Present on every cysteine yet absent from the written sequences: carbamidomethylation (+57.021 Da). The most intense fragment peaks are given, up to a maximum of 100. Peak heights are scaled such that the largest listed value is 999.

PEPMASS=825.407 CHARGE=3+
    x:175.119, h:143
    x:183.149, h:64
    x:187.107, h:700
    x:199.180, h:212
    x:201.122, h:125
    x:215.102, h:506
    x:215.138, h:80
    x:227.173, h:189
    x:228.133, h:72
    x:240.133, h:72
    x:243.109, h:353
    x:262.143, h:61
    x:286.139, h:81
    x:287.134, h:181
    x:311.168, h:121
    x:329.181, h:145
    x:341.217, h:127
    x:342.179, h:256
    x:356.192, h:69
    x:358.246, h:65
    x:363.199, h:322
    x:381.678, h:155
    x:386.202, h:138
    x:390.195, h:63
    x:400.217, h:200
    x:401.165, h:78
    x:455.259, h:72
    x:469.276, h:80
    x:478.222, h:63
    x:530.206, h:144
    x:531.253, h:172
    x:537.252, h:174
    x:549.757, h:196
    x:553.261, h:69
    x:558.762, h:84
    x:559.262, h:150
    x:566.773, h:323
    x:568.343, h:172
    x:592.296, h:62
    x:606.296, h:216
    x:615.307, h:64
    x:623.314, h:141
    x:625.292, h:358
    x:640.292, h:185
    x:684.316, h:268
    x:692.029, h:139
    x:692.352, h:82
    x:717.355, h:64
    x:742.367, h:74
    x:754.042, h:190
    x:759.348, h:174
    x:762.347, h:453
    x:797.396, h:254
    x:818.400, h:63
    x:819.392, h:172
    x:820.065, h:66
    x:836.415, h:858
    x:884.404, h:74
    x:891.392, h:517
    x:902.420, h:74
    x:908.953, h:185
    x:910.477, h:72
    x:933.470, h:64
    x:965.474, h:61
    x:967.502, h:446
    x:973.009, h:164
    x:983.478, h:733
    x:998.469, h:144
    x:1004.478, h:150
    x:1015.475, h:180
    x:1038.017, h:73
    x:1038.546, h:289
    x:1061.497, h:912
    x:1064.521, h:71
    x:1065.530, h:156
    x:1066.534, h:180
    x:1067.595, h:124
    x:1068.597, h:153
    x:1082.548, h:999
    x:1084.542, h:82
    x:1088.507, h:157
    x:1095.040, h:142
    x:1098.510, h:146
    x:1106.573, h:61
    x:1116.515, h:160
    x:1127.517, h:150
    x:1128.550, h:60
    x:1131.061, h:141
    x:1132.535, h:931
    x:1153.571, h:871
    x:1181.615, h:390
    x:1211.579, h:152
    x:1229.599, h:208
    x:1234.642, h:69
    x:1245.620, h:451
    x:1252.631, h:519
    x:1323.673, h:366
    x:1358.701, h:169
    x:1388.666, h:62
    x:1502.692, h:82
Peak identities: 175.119: y1 +R | 363.199: y3 +TS | 478.222: y4 +D | 625.292: y5 +F | 762.347: y6 +H | 381.678: y6 2+ | 891.392: y7 +E | 1004.478: y8 +I | 1061.497: y9 +G | 531.253: y9 2+ | 1132.535: y10 +A | 566.773: y10 2+ | 1245.620: y11 +I | 623.314: y11 2+ | 1358.701: y12 +L | 908.953: y16 2+ | 973.009: y17 2+ +K | 1095.040: y19 2+ +DE | 754.042: y20 3+ +A | 215.102: b2 +DV | 286.139: b3 +A | 401.165: b4 +D | 530.206: b5 +E | 759.348: b7 +KT | 1015.475: b9 +QQ | 1116.515: b10 +T | 558.762: b10 2+ | 1229.599: b11 +L | 615.307: b11 2+ | 640.292: b6-H2O | 1098.510: b10-H2O | 549.757: b10-H2O 2+ | 1211.579: b11-H2O | 606.296: b11-H2O 2+ | 187.107: a2 | 199.180: internal-LI-CO | 215.138: internal-TL | 227.173: internal-LI
Best hit: DVADEKTQQTLIAGIEHFDTSR
Confidence in the match: near certain, 99%
Elemental formula: C105H168N30O39
Bonds covered: 18 of 21
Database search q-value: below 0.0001
Species: Nasonia vitripennis
Order not fixed by the main ion series: D1-V2, T20-S21

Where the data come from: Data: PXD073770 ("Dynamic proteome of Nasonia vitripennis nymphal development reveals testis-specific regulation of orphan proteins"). The sample material stems from Nasonia vitripennis. The digest was prepared with trypsin. Spectra from Q Exactive HF.